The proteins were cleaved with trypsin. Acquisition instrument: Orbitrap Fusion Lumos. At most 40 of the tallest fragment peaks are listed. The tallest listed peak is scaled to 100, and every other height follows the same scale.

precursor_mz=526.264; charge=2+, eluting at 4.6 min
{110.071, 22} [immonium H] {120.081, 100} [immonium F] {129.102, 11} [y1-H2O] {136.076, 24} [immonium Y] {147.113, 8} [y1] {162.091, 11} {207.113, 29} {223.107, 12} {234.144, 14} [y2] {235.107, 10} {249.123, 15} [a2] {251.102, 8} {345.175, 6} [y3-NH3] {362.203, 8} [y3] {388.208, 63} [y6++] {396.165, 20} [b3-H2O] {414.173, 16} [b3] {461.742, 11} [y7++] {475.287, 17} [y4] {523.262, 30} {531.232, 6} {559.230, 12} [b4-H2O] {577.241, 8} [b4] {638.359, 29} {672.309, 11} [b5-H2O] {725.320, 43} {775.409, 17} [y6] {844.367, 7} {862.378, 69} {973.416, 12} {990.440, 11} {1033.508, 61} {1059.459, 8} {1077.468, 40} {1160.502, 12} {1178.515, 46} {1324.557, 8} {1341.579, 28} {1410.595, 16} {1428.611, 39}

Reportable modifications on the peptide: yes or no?
None to report.

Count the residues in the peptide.
A total of 8 residues.

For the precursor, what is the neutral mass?
Using (m/z − 1.00728) × 2, the mass is 1050.513 Da.

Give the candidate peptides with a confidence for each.
EFHYIQSK 99%

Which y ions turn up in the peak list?
y1, y2, y3, y4, y6 and y7.